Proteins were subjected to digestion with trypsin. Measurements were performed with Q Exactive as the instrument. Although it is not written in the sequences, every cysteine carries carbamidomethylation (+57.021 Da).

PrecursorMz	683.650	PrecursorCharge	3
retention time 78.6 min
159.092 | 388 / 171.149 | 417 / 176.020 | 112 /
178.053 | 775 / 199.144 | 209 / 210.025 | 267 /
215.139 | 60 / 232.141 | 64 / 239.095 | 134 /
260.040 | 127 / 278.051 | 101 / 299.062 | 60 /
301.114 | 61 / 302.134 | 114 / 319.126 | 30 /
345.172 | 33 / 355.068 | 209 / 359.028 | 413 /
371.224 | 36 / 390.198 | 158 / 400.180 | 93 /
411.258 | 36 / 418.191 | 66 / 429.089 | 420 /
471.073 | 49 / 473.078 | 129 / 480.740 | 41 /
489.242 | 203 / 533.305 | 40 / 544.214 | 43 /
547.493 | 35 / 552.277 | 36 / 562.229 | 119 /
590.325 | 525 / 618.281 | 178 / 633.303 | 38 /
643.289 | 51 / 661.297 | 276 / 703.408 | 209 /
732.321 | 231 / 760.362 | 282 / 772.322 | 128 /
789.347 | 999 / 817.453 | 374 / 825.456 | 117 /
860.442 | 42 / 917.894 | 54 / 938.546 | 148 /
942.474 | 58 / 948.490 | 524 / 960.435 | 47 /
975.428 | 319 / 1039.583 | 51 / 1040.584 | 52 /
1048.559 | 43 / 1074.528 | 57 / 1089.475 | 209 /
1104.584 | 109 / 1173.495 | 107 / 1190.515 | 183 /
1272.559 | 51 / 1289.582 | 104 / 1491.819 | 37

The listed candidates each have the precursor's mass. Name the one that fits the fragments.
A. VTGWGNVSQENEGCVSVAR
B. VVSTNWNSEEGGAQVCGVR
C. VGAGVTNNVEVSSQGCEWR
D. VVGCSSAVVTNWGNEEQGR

Choose D, VVGCSSAVVTNWGNEEQGR.

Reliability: high
Peak identities: y7 = 789.347; a2 = 171.149; imm(W) = 159.092; y8 = 975.428; b8 = 760.362; b7 = 661.297; y6 = 732.321; y9 = 1089.475; b2 = 199.144; y4 = 489.242; y10 = 1190.515; y5 = 618.281; y7-NH3 = 772.322; y10-NH3 = 1173.495; y11 = 1289.582; y2 = 232.141; int GNE = 301.114; b10-H2O = 942.474; b11 = 1074.528; b7-H2O = 643.289; y11-NH3 = 1272.559; a7 = 633.303
Likely also present: SSSGVMNLGGSLTR (2+, m/z 683.34): b4 = 319.126; b5 = 418.191; y5 = 533.305; y6 = 590.325; y7 = 703.408; y8 = 817.453; y9 = 948.490; y11 = 1104.584